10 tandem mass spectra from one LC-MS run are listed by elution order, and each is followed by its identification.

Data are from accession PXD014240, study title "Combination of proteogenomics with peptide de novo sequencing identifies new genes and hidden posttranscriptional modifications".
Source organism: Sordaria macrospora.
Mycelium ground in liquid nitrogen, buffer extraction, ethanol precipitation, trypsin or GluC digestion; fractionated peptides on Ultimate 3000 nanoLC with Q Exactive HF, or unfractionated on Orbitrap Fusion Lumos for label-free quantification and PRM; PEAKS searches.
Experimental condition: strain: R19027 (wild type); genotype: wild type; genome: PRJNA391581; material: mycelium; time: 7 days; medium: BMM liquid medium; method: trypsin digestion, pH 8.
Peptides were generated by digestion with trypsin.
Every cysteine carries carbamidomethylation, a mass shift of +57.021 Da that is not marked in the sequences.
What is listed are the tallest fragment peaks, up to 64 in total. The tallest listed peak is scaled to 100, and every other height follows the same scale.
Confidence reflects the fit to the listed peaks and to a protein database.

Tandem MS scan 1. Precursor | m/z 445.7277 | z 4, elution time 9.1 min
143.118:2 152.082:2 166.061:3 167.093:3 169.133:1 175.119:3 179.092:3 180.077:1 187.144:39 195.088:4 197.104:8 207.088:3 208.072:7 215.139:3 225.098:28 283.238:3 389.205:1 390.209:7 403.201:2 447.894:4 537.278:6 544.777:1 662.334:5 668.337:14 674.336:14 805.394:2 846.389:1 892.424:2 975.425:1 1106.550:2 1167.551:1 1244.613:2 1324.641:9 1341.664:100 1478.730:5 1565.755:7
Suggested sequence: TISHPLREGDHFSQR
Est. probability: 99%
Mass error: +0.3 ppm | Bond coverage: 10 of 14 | Organism: Sordaria macrospora | Residues whose order the peaks leave open: T1-I2, L6-R7, G9-D10, S13-Q14
Labelled peaks: y1 (175.119); y3 (390.209); y4 (537.278); y5 (674.336); y7 (846.389); y8 (975.425); y10 (1244.613); y11 (1341.664); y11³⁺ (447.894); y12 (1478.730); y13 (1565.755); b2 (215.139); b10 (1106.550); y11-NH3 (1324.641); y11-H2O²⁺ (662.334); b10-H2O²⁺ (544.777); a2 (187.144); internal-SH-CO (197.104); internal-SH-H2O (207.088); internal-SH (225.098); internal-PLREGD (668.337)

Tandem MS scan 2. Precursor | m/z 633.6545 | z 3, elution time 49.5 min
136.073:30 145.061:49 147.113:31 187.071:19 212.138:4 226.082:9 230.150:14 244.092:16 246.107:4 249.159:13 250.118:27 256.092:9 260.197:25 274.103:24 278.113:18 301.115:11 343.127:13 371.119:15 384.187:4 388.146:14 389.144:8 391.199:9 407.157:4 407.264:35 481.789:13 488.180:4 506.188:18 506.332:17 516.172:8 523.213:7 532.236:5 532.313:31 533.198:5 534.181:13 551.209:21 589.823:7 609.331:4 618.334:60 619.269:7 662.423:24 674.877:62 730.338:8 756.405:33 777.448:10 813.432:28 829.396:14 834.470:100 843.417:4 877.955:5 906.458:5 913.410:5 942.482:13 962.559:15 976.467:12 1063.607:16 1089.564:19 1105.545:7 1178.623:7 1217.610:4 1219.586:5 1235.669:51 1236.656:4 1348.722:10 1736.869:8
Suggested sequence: SGENYIGDTKGDGVVFLK
Est. probability: 99%
Mass error: -0.3 ppm | Bond coverage: 16 of 17 | Organism: Sordaria macrospora | Residues whose order the peaks leave open: G13-V14
Labelled peaks: y1 (147.113); y2 (260.197); y3 (407.264); y4 (506.332); y6 (662.423); y7 (777.448); y8 (834.470); y9 (962.559); y9²⁺ (481.789); y10 (1063.607); y10²⁺ (532.313); y11 (1178.623); y11²⁺ (589.823); y12 (1235.669); y12²⁺ (618.334); y13²⁺ (674.877); y14²⁺ (756.405); y15²⁺ (813.432); y16²⁺ (877.955); y17²⁺ (906.458); b2 (145.061); b3 (274.103); b4 (388.146); b5 (551.209); b12²⁺ (619.269); y12-H2O²⁺ (609.331); y16-H2O (1736.869); b3-H2O (256.092); b4-NH3 (371.119); b5-H2O (533.198); b5-NH3 (534.181); a3 (246.107); a5 (523.213); internal-GE (187.071); internal-TK-H2O (212.138); internal-EN-H2O (226.082); internal-TK (230.150); internal-EN (244.092); internal-NY-CO (250.118); internal-NY (278.113); internal-GEN (301.115); internal-ENY-H2O (389.144); internal-NYI (391.199); internal-ENY (407.157)

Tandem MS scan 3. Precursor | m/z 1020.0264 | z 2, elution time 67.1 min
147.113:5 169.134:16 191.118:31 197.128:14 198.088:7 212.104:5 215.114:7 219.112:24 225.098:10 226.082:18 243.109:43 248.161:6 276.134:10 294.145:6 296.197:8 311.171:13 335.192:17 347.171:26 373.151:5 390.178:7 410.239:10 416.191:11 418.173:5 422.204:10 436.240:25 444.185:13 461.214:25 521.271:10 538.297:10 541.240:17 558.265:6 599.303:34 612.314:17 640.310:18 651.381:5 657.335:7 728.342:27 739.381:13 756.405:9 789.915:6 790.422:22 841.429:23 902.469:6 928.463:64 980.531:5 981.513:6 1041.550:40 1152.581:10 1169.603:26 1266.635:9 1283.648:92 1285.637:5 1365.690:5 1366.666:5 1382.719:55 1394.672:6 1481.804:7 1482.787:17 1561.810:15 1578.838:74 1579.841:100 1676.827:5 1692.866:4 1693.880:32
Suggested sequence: AFQNPVVNQLSLEYTSTK
Est. probability: 99%
Mass error: +0.6 ppm | Bond coverage: 16 of 17 | Organism: Sordaria macrospora | Residues whose order the peaks leave open: A1-F2
Labelled peaks: y1 (147.113); y2 (248.161); y3 (335.192); y4 (436.240); y5 (599.303); y6 (728.342); y7 (841.429); y8 (928.463); y9 (1041.550); y9²⁺ (521.271); y10 (1169.603); y11 (1283.648); y12 (1382.719); y14 (1578.838); y14²⁺ (789.915); y15 (1692.866); b2 (219.112); b3 (347.171); b4 (461.214); b5 (558.265); b6 (657.335); b7 (756.405); y10-NH3 (1152.581); y12-NH3 (1365.690); y14-NH3 (1561.810); b4-NH3 (444.185); b5-NH3 (541.240); b6-NH3 (640.310); b7-NH3 (739.381); a2 (191.118); internal-PV-CO (169.134); internal-PV (197.128); internal-NP (212.104); internal-QN-CO (215.114); internal-QN (243.109); internal-FQ (276.134); internal-PVV (296.197); internal-NPV (311.171); internal-FQN (390.178); internal-NPVV (410.239); internal-PVVNQ (538.297); internal-PVVNQL (651.381); y14 isotope (1579.841)

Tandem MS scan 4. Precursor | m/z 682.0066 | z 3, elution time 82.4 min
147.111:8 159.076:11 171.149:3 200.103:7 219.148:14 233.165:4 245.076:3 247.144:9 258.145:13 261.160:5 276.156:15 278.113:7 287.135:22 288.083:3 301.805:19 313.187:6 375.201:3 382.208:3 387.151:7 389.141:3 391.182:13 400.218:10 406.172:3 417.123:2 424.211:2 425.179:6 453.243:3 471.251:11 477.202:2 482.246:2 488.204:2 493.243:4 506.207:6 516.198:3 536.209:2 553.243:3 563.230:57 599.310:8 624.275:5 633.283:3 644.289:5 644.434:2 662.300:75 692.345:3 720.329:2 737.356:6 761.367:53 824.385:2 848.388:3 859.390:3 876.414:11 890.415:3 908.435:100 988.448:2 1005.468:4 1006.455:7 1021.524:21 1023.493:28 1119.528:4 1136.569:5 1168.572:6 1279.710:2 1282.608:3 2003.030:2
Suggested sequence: SAQLAQYNFIFVVGDDEK
Est. probability: 99%
Mass error: +1.5 ppm | Bond coverage: 16 of 17 | Organism: Sordaria macrospora | Residues whose order the peaks leave open: S1-A2
Labelled peaks: y1 (147.111); y2 (276.156); y3 (391.182); y4 (506.207); y5 (563.230); y6 (662.300); y7 (761.367); y8 (908.435); y9 (1021.524); y10 (1168.572); y11 (1282.608); b2 (159.076); b3 (287.135); b4 (400.218); b5 (471.251); b6 (599.310); b8 (876.414); b9 (1023.493); b10 (1136.569); y2-H2O (258.145); y4-H2O (488.204); y6-H2O (644.289); y8-H2O (890.415); b4-H2O (382.208); b5-H2O (453.243); b8-NH3 (859.390); b9-H2O (1005.468); b9-NH3 (1006.455); b10-NH3 (1119.528); internal-AQ (200.103); internal-FV-CO (219.148); internal-FI-CO (233.165); internal-DE (245.076); internal-FV (247.144); internal-FI (261.160); internal-YN (278.113); internal-GDD (288.083); internal-AQL (313.187); internal-NFI (375.201); internal-VGDD (387.151); internal-QYN (406.172); internal-GDDE (417.123); internal-YNF (425.179); internal-QYNF (553.243)

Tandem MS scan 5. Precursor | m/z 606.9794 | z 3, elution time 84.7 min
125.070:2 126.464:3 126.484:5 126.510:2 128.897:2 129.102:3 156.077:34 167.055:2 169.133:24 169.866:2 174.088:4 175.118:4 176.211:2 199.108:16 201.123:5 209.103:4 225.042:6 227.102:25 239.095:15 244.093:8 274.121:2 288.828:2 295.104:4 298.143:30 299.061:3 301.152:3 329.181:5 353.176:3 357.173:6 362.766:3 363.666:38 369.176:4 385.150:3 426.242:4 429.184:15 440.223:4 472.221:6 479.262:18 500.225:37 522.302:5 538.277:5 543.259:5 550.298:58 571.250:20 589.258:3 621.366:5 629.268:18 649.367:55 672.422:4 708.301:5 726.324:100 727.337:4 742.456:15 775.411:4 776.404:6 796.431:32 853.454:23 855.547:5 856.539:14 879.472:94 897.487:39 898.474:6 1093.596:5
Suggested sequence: DLLHAVFTPVPEAMAAH
Est. probability: 99%
Mass error: +1.6 ppm | Bond coverage: 10 of 16 | Organism: Sordaria macrospora | Residues whose order the peaks leave open: D1-H4, P9-V10, M14-A16
Labelled peaks: y1 (156.077); y4 (429.184); y5 (500.225); y6 (629.268); y7 (726.324); y7²⁺ (363.666); b4 (479.262); b5 (550.298); b6 (649.367); b7 (796.431); b8 (897.487); b10 (1093.596); y2-H2O (209.103); y7-H2O (708.301); b8-H2O (879.472); a2 (201.123); a5 (522.302); internal-TP (199.108); internal-PE (227.102); internal-AMA (274.121); internal-PEAMAA (571.250)

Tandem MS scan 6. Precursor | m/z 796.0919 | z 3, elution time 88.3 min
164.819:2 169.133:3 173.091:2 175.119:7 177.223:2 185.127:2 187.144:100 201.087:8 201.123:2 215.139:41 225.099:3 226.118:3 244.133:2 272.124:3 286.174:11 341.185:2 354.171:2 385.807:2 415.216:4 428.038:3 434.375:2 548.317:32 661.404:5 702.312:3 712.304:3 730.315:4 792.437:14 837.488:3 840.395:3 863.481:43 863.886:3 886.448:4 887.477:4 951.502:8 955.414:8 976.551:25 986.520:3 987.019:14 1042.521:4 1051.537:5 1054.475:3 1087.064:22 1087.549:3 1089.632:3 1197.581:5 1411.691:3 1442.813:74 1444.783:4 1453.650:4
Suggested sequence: TLAEASFSHPQQLIAMLPYLR
Est. probability: 99%
Mass error: +1.0 ppm | Bond coverage: 11 of 20 | Organism: Sordaria macrospora | Residues whose order the peaks leave open: T1-L2, A5-H9, P10-Q12, P18-L20
Labelled peaks: y1 (175.119); y4 (548.317); y5 (661.404); y6 (792.437); y7 (863.481); y8 (976.551); y9 (1089.632); y12 (1442.813); y17²⁺ (986.520); b2 (215.139); b3 (286.174); b4 (415.216); y18-NH3²⁺ (1042.521); a2 (187.144); internal-AE-CO (173.091); internal-LA (185.127); internal-AE (201.087); internal-SH (225.099); internal-PQ (226.118); internal-AEA (272.124)

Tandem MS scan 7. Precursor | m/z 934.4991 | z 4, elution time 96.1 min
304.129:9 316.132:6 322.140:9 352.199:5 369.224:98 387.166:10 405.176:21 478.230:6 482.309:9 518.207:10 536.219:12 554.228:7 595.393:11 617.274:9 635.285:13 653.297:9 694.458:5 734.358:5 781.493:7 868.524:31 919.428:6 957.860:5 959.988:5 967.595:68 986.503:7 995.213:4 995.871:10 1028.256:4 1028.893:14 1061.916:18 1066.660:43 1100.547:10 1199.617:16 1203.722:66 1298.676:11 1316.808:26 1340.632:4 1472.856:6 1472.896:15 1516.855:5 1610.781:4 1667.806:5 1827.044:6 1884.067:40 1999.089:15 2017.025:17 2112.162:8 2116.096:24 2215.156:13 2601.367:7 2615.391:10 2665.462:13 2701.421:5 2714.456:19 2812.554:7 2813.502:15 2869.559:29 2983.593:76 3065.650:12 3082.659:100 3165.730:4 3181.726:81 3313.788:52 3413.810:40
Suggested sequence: GYTTMVVNGFNRPSVLDGPAADGVIHVVSSVLIPPR
Est. probability: 99%
Mass error: +1.6 ppm | Bond coverage: 23 of 35 | Organism: Sordaria macrospora | Residues whose order the peaks leave open: G1-T3, T4-M5, N11-R12, P13-V15, P19-D22, G23-V24, P34-R36
Labelled peaks: y3 (369.224); y4 (482.309); y5 (595.393); y6 (694.458); y7 (781.493); y8 (868.524); y9 (967.595); y10 (1066.660); y11 (1203.722); y12 (1316.808); y14 (1472.896); y18 (1827.044); y19 (1884.067); y20 (1999.089); y21 (2112.162); y26 (2665.462); y27 (2812.554); y28 (2869.559); y29 (2983.593); y29³⁺ (995.213); y30 (3082.659); y31 (3181.726); y33 (3413.810); b3 (322.140); b5 (554.228); b6 (653.297); b12 (1340.632); y3-NH3 (352.199); y30-NH3 (3065.650); b3-H2O (304.129); b4-H2O (405.176); b5-H2O (536.219); b6-H2O (635.285); b7-H2O (734.358)

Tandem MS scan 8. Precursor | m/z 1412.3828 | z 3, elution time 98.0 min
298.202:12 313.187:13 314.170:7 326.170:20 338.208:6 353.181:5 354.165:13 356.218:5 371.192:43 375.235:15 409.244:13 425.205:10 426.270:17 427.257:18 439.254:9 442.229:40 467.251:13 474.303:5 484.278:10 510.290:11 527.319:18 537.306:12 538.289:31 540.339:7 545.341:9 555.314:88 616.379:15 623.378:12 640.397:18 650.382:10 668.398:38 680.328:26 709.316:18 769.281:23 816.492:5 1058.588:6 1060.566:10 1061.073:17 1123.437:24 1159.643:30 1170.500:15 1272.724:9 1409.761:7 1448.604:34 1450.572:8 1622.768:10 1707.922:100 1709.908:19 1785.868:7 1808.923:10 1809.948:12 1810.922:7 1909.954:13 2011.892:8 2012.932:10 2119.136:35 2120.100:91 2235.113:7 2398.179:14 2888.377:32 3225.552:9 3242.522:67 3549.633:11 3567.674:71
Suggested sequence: LALQEIPIDPEQPMFDYDPLTTPGGSHITNQSIAAVSLR
Est. probability: 90%
Mass error: +0.2 ppm | Bond coverage: 16 of 38 | Organism: Sordaria macrospora | Residues whose order the peaks leave open: L1-Q4, P7-D9, P10-Q12, P13-D18, P19-T22, P23-S26, N30-Q31, S32-I33, S37-R39
Labelled peaks: y3 (375.235); y4 (474.303); y5 (545.341); y6 (616.379); y8 (816.492); y10 (1058.588); y11 (1159.643); y12 (1272.724); y13 (1409.761); y17 (1707.922); y21²⁺ (1060.566); y27 (2888.377); y30 (3242.522); y33 (3567.674); b4 (426.270); b5 (555.314); b6 (668.398); y30-NH3 (3225.552); b4-NH3 (409.244); b5-H2O (537.306); b5-NH3 (538.289); b6-H2O (650.382); a5 (527.319); a6 (640.397); internal-ALQ (313.187); internal-PID (326.170); internal-LQE-H2O (353.181); internal-LQE (371.192); internal-IPID (439.254); internal-ALQE (442.229); internal-LQEI (484.278); internal-PLTTP (510.290); internal-PIDPEQ (680.328); internal-PMFDYD (769.281); y21²⁺ isotope (1061.073)

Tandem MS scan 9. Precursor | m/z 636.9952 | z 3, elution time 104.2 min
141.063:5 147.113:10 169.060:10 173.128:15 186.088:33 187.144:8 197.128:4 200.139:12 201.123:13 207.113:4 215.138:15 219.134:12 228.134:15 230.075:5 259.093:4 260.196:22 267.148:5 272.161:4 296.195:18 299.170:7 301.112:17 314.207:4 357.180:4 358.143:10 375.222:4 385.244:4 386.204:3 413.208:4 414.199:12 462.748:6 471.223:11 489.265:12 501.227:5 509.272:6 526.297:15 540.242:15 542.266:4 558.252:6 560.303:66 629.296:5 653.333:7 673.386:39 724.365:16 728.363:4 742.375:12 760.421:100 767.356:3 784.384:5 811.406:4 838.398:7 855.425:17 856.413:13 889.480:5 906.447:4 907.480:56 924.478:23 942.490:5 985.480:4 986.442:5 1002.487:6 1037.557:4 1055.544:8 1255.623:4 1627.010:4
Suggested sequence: ANINIEEAFFSLANDIK
Est. probability: 99%
Mass error: +0.5 ppm | Bond coverage: 14 of 16 | Organism: Sordaria macrospora | Residues whose order the peaks leave open: A1-N2
Labelled peaks: y1 (147.113); y2 (260.196); y3 (375.222); y4 (489.265); y5 (560.303); y6 (673.386); y7 (760.421); y8 (907.480); b2 (186.088); b3 (299.170); b4 (413.208); b5 (526.297); b7 (784.384); b8 (855.425); b9 (1002.487); y8-H2O (889.480); b2-NH3 (169.060); b5-NH3 (509.272); b7-NH3 (767.356); b8-NH3 (838.398); internal-SL-CO (173.128); internal-NI-CO (200.139); internal-SL (201.123); internal-NI (228.134); internal-ND (230.075); internal-EE (259.093); internal-SLA (272.161); internal-AND (301.112); internal-SLAN (386.204); internal-LAND (414.199)

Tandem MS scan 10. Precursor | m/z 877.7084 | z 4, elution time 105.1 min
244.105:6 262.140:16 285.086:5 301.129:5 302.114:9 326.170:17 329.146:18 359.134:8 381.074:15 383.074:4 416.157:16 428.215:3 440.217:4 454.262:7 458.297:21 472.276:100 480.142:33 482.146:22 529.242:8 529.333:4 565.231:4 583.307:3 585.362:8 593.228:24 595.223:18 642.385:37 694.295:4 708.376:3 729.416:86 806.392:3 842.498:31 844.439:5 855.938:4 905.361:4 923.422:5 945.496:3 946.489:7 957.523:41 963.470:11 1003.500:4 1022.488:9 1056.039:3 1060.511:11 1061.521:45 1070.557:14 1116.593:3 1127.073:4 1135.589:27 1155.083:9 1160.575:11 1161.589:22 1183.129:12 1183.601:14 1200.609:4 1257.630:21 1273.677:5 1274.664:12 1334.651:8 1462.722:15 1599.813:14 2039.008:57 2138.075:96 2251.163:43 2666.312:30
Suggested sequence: DVNVPFHNVLPMVHPNDLVIGGWDISGLPLDK
Est. probability: 99%
Mass error: +0.7 ppm | Bond coverage: 19 of 31 | Organism: Sordaria macrospora | Residues whose order the peaks leave open: D1-N3, P5-N8, P11-H14, P15-D17, P29-L30, D31-K32
Labelled peaks: y2 (262.140); y4 (472.276); y5 (585.362); y6 (642.385); y7 (729.416); y8 (842.498); y9 (957.523); y11 (1200.609); y12 (1257.630); b3 (329.146); b4 (428.215); b8 (923.422); b9 (1022.488); b10 (1135.589); b14 (1599.813); b17²⁺ (963.470); b18 (2039.008); b19 (2138.075); b20 (2251.163); b22²⁺ (1183.129); b24 (2666.312); y4-H2O (454.262); y11-NH3 (1183.601); y18-NH3²⁺ (946.489); internal-GGW (301.129); internal-WD (302.114); internal-PLD (326.170); internal-GWD (359.134); internal-GGWD (416.157); internal-PNDL (440.217)